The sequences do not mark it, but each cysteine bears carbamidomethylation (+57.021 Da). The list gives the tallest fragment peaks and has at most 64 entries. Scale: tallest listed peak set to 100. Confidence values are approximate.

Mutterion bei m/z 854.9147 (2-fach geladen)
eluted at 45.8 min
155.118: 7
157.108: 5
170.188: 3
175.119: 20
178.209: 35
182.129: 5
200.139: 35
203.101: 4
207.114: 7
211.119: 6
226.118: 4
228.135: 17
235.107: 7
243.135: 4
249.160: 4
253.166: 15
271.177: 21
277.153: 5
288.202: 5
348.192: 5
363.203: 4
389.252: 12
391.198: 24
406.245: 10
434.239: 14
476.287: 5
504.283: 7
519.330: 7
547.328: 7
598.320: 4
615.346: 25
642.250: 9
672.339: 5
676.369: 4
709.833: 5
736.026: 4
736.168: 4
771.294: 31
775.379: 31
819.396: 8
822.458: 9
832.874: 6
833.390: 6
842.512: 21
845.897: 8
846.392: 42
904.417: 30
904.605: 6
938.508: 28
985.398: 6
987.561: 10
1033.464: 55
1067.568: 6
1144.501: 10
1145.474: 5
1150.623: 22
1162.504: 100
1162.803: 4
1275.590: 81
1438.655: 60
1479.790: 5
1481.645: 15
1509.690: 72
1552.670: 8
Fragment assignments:
m/z 175.119: y1
m/z 288.202: y2
m/z 389.252: y3
m/z 615.346: y5
m/z 775.379: y6
m/z 904.417: y7
m/z 1033.464: y8
m/z 1162.504: y9
m/z 1275.590: y10
m/z 1438.655: y11
m/z 1509.690: y12
m/z 819.396: y13^2+
m/z 200.139: b2
m/z 271.177: b3
m/z 434.239: b4
m/z 547.328: b5
m/z 676.369: b6
m/z 157.108: y1-H2O
m/z 598.320: y5-NH3
m/z 1144.501: y9-H2O
m/z 1145.474: y9-NH3
m/z 182.129: b2-H2O
m/z 253.166: b3-H2O
m/z 406.245: a4
m/z 519.330: a5
m/z 207.114: internal-AY-CO
m/z 235.107: internal-AY
m/z 243.135: internal-LE
m/z 249.160: internal-YL-CO
m/z 277.153: internal-YL
m/z 348.192: internal-AYL
m/z 363.203: internal-KAY
m/z 476.287: internal-KAYL
Top hit: AKAYLEEECPETLR
Conf.: 99%
Other possibilities: none close
PTMs: only the fixed ones; Chemical formula: C73H117N19O26S; Precursor error: +0.6 ppm; Matched intensity: 65%; Bond coverage: 12 of 13; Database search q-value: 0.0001; Residues the ladder does not order: P10-E11
Probably mixed in: RAPQTGIVDECCFR (2+, m/z 854.90): y4 642.250, y5 771.294, b9 938.508, y12 1481.645

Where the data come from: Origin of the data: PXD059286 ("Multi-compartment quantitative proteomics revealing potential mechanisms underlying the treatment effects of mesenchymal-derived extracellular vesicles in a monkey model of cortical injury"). Sample species: Macaca mulatta. Sample conditions: material: depleted plasma; health: cortical injury of primary motor cortex; time: 14 days after injury (before second infusion). Proteins were proteolysed with trypsin. Data were collected with HCD fragmentation on Orbitrap Fusion Lumos.